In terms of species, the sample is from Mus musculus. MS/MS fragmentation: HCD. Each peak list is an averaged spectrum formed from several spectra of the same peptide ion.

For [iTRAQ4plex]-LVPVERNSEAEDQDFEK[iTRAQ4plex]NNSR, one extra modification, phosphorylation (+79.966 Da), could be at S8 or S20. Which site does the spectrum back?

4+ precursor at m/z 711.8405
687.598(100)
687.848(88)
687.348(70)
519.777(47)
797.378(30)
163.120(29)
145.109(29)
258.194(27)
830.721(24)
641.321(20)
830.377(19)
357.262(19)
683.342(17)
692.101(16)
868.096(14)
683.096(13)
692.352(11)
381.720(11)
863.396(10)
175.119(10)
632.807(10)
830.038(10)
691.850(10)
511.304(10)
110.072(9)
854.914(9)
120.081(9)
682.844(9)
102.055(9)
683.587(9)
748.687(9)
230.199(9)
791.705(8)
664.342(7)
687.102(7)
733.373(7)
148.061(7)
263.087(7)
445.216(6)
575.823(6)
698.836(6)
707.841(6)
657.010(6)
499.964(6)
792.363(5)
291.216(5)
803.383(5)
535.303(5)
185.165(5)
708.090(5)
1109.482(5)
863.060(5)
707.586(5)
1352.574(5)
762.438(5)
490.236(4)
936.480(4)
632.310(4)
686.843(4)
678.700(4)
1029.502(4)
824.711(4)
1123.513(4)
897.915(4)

Site assignment: S8 ([iTRAQ4plex]-LVPVERNS[Phospho]EAEDQDFEK[iTRAQ4plex]NNSR). The modification must be on S8, not on S20, to fit y5++ at 381.720, y7++ at 519.777 and y9++ at 641.321.

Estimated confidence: secure
Peak identities: imm. E = 102.055; imm. F = 120.081; whole tag = 145.109; y1 = 175.119; a1 = 230.199; b1 = 258.194; b2 = 357.262; y5++ = 381.720; y4 = 490.236; b8-H3PO4++ = 511.304; y7++ = 519.777; b9-H3PO4++ = 575.823; y9-H2O++ = 632.310; y9-NH3++ = 632.807; y9++ = 641.321; int. DFEK[iTRAQ4plex] = 664.342; prec-H3PO4++++ = 687.348; prec-H3PO4++++ 13C = 687.598; prec-H3PO4++++ 13C2 = 687.848; y10++ = 698.836; prec-NH3++++ = 707.586; prec-NH3++++ 13C = 707.841; prec-NH3++++ 13C2 = 708.090; b12-H3PO4++ = 733.373; y5 = 762.438; y19+++ = 830.038; y19+++ 13C = 830.377; y19+++ 13C2 = 830.721; b14-H3PO4++ = 854.914; y20+++ = 863.060; y13++ = 863.396; y14-H3PO4++ = 897.915